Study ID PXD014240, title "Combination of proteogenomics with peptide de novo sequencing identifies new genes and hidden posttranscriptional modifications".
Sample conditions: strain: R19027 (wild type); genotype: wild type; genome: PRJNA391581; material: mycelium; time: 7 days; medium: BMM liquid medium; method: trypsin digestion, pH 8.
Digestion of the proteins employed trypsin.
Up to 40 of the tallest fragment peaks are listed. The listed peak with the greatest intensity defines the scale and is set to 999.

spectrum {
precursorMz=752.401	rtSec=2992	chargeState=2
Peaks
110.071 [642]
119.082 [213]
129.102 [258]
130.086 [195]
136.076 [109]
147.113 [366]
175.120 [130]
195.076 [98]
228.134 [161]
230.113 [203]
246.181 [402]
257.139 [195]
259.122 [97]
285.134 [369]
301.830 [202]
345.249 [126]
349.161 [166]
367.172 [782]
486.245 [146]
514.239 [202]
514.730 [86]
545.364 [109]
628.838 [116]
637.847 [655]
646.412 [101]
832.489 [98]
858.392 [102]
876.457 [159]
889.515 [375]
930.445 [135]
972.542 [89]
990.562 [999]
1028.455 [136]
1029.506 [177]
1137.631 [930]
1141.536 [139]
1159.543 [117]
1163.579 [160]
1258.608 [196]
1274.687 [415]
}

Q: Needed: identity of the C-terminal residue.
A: Lysine, i.e. K.

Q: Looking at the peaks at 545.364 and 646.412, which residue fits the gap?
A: The two peaks differ by 101.048; this matches threonine (T), residue mass 101.048.

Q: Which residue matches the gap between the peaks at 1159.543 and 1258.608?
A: The distance between the peaks is 99.065, which fits the residue mass of valine (V), 99.068.

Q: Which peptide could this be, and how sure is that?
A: TQHFTGWTSLVVK
Estimated confidence: 99%

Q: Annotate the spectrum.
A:
  147.11 y1
  246.18 y2
  345.25 y3
  545.36 y5
  646.41 y6
  832.49 y7
  889.52 y8
  990.56 y9
  1137.63 y10
  1274.69 y11
  637.85 y11++
  230.11 b2
  367.17 b3
  514.24 b4
  858.39 b7
  1159.54 b10
  1258.61 b11
  129.10 y1-H2O
  130.09 y1-NH3
  972.54 y9-H2O
  628.84 y11-H2O++
  349.16 b3-H2O
  1028.46 b9-H2O
  514.73 b9-H2O++
  1141.54 b10-H2O
  486.25 a4
  257.14 int HF-CO
  285.13 int HF
  110.07 imm. H